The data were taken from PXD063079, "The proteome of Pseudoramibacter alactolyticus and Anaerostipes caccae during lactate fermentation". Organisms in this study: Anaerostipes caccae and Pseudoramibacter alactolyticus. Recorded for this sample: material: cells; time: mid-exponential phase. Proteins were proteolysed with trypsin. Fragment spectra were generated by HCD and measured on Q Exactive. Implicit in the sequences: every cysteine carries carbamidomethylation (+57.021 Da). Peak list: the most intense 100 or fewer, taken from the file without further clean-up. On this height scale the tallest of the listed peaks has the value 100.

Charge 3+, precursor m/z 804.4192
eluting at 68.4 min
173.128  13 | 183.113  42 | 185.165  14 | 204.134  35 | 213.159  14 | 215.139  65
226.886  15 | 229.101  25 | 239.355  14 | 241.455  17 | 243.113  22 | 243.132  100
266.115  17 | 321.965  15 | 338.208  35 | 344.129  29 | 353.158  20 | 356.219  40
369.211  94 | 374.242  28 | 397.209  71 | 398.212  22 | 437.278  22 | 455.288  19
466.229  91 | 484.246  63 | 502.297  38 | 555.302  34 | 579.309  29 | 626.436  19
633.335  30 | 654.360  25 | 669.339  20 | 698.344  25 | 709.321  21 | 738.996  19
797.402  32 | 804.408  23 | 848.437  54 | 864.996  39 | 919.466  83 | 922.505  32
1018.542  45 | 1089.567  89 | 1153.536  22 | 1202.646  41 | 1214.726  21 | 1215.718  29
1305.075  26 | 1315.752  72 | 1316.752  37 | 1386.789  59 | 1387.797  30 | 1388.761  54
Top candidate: (-17.03)-QTAISIGANPSWLAVANTMGAGIGK
P(correct): 99%
Modifications: cyclisation to pyroglutamate on the N-terminus
Calculated mass: 2410.2315 Da
Precursor error: +1.8 ppm
Matched intensity: 46%
Cleavages seen: 13 of 24
Source protein: L-lactate permease (HMP0721_1532, E6MHP7)
Residues: 441-465
Neutral mass: 2410.236 Da
Peak assignments: 204.134 = y2, 266.115 = b3-H2O, 369.211 = a4, 374.242 = y4, 397.209 = b4, 398.212 = b4 isotope, 466.229 = b5-H2O, 484.246 = b5, 502.297 = y6, 579.309 = b6-H2O, 633.335 = y7, 654.360 = b7, 848.437 = y9, 919.466 = y10, 1018.542 = y11, 1089.567 = y12, 1202.646 = y13, 1388.761 = y14